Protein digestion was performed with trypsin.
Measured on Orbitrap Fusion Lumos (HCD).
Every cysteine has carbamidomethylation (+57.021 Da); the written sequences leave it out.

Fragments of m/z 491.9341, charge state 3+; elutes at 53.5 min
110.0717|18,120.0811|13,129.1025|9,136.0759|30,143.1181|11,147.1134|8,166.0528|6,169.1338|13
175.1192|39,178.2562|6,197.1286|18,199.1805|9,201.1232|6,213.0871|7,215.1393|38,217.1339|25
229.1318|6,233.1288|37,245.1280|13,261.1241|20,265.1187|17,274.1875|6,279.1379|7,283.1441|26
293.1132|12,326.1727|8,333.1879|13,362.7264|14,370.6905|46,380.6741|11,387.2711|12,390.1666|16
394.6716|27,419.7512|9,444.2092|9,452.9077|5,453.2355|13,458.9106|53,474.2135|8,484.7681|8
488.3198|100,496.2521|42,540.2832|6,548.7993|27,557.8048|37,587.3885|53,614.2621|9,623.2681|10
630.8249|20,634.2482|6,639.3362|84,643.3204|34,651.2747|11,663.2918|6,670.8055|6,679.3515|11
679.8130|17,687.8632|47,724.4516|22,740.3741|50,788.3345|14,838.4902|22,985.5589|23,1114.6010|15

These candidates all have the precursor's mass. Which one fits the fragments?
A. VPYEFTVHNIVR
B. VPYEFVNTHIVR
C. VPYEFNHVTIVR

Candidate C, VPYEFNHVTIVR. In terms of matched b and y ions, the counts are 11 for A, 11 for B and 16 for C.

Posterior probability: 0.99
Peak labels: y1 (175.1192); y2 (274.1875); y3 (387.2711); y4 (488.3198); y5 (587.3885); y6 (724.4516); y6^2 (362.7264); y7 (838.4902); y7^2 (419.7512); y8 (985.5589); y9 (1114.6010); y9^2 (557.8048); y10^2 (639.3362); y11^2 (687.8632); y11^3 (458.9106); b2 (197.1286); b7^2 (444.2092); y8-NH3^2 (484.7681); y9-H2O^2 (548.7993); y10-NH3^2 (630.8249); y11-NH3^2 (679.3515); a2 (169.1338); internal VT (201.1232); internal TI (215.1393); internal PY-CO (233.1288); internal PY (261.1241); internal YE-CO (265.1187); internal YE (293.1132); internal PYE (390.1666); internal PYEFN (651.2747); internal PYEFNH (788.3345); imm. H (110.0717); imm. F (120.0811); imm. Y (136.0759)